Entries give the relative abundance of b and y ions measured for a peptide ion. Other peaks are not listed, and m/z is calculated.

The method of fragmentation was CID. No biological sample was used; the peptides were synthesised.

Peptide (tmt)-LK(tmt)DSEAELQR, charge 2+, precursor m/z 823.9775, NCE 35
[343.254:8] b1
[416.262:27] y3
[516.310:6] b5^2+
[545.304:6] y4
[551.829:4] b6^2+
[616.341:87] y5
[652.854:10] y9^2+
[672.892:12] b8^2+
[700.512:23] b2
[736.922:54] b9^2+
[745.384:56] y6
[832.416:100] y7
[902.571:4] b4
[947.443:13] y8
[1031.614:33] b5
[1102.651:6] b6
[1231.693:33] b7
[1304.701:8] y9
[1344.777:10] b8
[1472.836:40] b9

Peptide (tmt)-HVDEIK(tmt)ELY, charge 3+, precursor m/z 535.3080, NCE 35
[182.081:11] y1
[291.166:16] b3^2+
[295.165:16] y2
[355.687:26] b4^2+
[412.229:21] b5^2+
[424.208:5] y3
[466.298:68] b2
[581.324:5] b3
[590.858:47] b6^2+
[655.379:100] b7^2+
[710.367:16] b4
[711.922:37] b8^2+
[781.466:16] y4

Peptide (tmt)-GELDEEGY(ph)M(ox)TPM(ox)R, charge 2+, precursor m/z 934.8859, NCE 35
[416.234:2] b2
[644.345:12] b4
[773.388:3] b5
[902.430:100] b6
[967.341:2] y7
[1225.427:2] y9

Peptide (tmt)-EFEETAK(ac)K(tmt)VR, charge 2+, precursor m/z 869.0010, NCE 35
[274.187:3] y2
[359.213:56] b1
[436.798:1] y5^2+
[487.321:14] y6^2+
[506.281:34] b2
[551.843:29] y7^2+
[553.782:1] b7^2+
[616.364:6] y8^2+
[631.445:24] y3
[635.324:79] b3
[689.898:95] y9^2+
[732.411:62] b8^2+
[764.366:81] b4
[781.945:100] b9^2+
[801.551:28] y4
[872.588:15] y5
[936.451:22] b6
[973.636:93] y6
[1102.678:78] y7
[1106.557:22] b7
[1231.721:41] y8
[1378.789:72] y9
[1463.815:21] b8
[1562.883:55] b9

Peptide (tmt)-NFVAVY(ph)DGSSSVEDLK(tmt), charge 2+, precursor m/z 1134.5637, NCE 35
[344.213:9] b1
[376.276:22] y1
[489.360:77] y2
[491.282:36] b2
[547.301:1] y8^2+
[575.811:2] y9^2+
[590.350:62] b3
[604.387:16] y3
[633.325:3] y10^2+
[661.387:51] b4
[733.429:18] y4
[760.456:40] b5
[804.374:3] y12^2+
[832.498:13] y5
[839.892:2] y13^2+
[889.427:2] y14^2+
[919.530:16] y6
[962.961:5] y15^2+
[1003.485:21] b6
[1006.562:19] y7
[1093.594:27] y8
[1118.512:80] b7
[1150.615:100] y9
[1175.534:7] b8
[1262.566:2] b9
[1265.642:18] y10
[1436.630:1] b11
[1508.672:30] y11
[1535.698:2] b12
[1607.740:16] y12
[1664.741:9] b13
[1678.777:42] y13
[1777.846:10] y14
[1779.768:41] b14
[1892.852:17] b15
[1924.914:6] y15

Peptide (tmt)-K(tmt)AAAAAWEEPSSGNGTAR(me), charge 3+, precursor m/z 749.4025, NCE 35
[294.218:1] b1^2+
[329.736:2] b2^2+
[365.255:7] b3^2+
[400.773:17] b4^2+
[418.241:3] y4
[430.715:17] y9^2+
[436.292:24] b5^2+
[471.810:67] b6^2+
[532.284:3] y5
[564.850:21] b7^2+
[587.428:3] b1
[589.305:8] y6
[629.371:56] b8^2+
[652.797:2] y12^2+
[658.465:2] b2
[676.337:9] y7
[688.315:2] y13^2+
[693.893:95] b9^2+
[723.834:1] y14^2+
[763.369:9] y8
[785.935:4] b11^2+
[800.539:4] b4
[829.451:4] b12^2+
[830.390:2] y17^2+
[857.962:1] b13^2+
[860.422:100] y9
[871.577:8] b5
[914.983:2] b14^2+
[942.614:19] b6
[943.494:10] b15^2+
[989.465:27] y10
[994.018:3] b16^2+
[1029.536:4] b17^2+
[1118.507:18] y11
[1128.693:6] b7
[1257.736:4] b8
[1304.587:7] y12
[1375.624:3] y13
[1386.778:8] b9
[1446.661:1] y14

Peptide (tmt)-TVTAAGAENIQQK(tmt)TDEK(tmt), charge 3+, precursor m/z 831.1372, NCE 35
[331.218:9] b1
[376.276:12] y1
[430.286:9] b2
[505.318:51] y2
[531.334:12] b3
[539.829:8] y5^2+
[602.371:17] b4
[603.858:7] y6^2+
[620.345:6] y3
[667.888:10] y7^2+
[673.408:14] b5
[721.393:13] y4
[724.430:7] y8^2+
[730.430:7] b6
[781.451:21] y9^2+
[801.467:9] b7
[845.972:3] y10^2+
[881.491:6] y11^2+
[886.009:14] b13^2+
[910.002:29] y12^2+
[930.509:14] b8
[936.533:8] b14^2+
[945.520:20] y13^2+
[981.039:16] y14^2+
[994.047:100] b15^2+
[1031.563:40] y15^2+
[1044.552:13] b9
[1058.568:23] b16^2+
[1078.651:8] y5
[1081.097:29] y16^2+
[1157.636:10] b10
[1206.709:4] y6
[1285.695:3] b11
[1334.768:4] y7
[1413.754:3] b12
[1447.852:2] y8
[1561.895:1] y9

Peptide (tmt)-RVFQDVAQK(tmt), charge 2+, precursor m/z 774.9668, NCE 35
[376.276:43] y1
[386.271:7] b1
[395.237:3] y5^2+
[438.250:3] b5^2+
[459.266:3] y6^2+
[485.340:2] b2
[487.785:3] b6^2+
[504.334:13] y2
[523.303:4] b7^2+
[532.801:6] y7^2+
[575.371:13] y3
[587.333:5] b8^2+
[632.408:9] b3
[674.440:92] y4
[760.467:19] b4
[789.467:7] y5
[875.494:100] b5
[917.525:3] y6
[974.562:7] b6
[1045.599:11] b7
[1064.594:8] y7
[1163.662:11] y8
[1173.658:15] b8

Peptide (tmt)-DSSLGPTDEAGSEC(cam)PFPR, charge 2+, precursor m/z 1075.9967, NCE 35
[345.197:18] b1
[432.229:9] b2
[516.293:11] y4
[519.261:29] b3
[632.345:31] b4
[632.767:5] y11^2+
[676.324:42] y5
[689.367:33] b5
[731.817:2] y13^2+
[760.328:2] y14^2+
[786.419:5] b6
[805.366:6] y6
[887.467:14] b7
[892.398:7] y7
[949.420:16] y8
[1002.494:100] b8
[1020.457:33] y9
[1131.537:35] b9
[1149.499:98] y10
[1202.574:12] b10
[1259.595:9] b11
[1264.526:9] y11
[1346.627:6] b12
[1365.574:5] y12
[1462.627:36] y13
[1475.670:27] b13
[1519.648:66] y14
[1632.732:16] y15
[1635.701:9] b14
[1719.764:11] y16
[1806.796:28] y17
[1879.822:8] b16
[1976.875:2] b17